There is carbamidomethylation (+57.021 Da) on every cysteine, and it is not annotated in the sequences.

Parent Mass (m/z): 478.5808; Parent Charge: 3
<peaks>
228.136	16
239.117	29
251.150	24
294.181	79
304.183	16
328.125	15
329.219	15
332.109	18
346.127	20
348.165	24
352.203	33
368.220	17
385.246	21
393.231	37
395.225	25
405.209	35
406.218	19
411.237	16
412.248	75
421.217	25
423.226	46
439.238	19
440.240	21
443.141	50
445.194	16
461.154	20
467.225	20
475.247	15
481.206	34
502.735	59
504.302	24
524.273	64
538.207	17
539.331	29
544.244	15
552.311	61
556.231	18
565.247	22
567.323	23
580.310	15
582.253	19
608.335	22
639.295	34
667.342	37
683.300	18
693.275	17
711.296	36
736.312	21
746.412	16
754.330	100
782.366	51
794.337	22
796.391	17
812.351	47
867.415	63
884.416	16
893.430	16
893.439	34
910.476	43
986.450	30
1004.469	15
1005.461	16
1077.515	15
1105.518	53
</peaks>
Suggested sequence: KSLTHLDDTEFK (secure, 99%)
Mods: none
Elemental formula: C63H100N16O22
Monoisotopic mass: 1432.7198 Da
Error: +0.5 ppm
Explained intensity: 51%
Cleavages seen: 8 of 11
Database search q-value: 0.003
Observed mass: 1432.721 Da
Termini: one end was not made by the enzyme
Identified fragments:
<peaks>
228.136	16 n/a
239.117	29 n/a
251.150	24 int(HL)
294.181	79 y_2
304.183	16 n/a
328.125	15 n/a
329.219	15 b_3
332.109	18 int(DDT)
346.127	20 int(DTE)
348.165	24 n/a
352.203	33 n/a
368.220	17 n/a
385.246	21 n/a
393.231	37 n/a
395.225	25 n/a
405.209	35 y_3-H2O
406.218	19 n/a
411.237	16 n/a
412.248	75 b_4-H2O
421.217	25 n/a
423.226	46 y_3
439.238	19 n/a
440.240	21 n/a
443.141	50 n/a
445.194	16 int(LDDT)
461.154	20 int(DDTE)
467.225	20 int(THLD)
475.247	15 n/a
481.206	34 int(HLDD)
502.735	59 y_8++
504.302	24 n/a
524.273	64 y_4
538.207	17 n/a
539.331	29 a_5
544.244	15 n/a
552.311	61 n/a
556.231	18 n/a
565.247	22 n/a
567.323	23 b_5
580.310	15 n/a
582.253	19 n/a
608.335	22 n/a
639.295	34 y_5
667.342	37 n/a
683.300	18 n/a
693.275	17 n/a
711.296	36 n/a
736.312	21 y_6-H2O
746.412	16 n/a
754.330	100 y_6
782.366	51 n/a
794.337	22 n/a
796.391	17 n/a
812.351	47 n/a
867.415	63 y_7
884.416	16 n/a
893.430	16 n/a
893.439	34 b_8-NH3
910.476	43 b_8
986.450	30 y_8-H2O
1004.469	15 y_8
1005.461	16 n/a
1077.515	15 n/a
1105.518	53 y_9
</peaks>

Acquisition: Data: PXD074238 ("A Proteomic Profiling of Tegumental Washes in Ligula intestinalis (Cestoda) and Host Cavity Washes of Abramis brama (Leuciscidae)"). Conditions of this sample: extract: PBS wash with protease inhibitors. Protein digestion was performed with trypsin. Measurements were performed with timsTOF Pro as the instrument.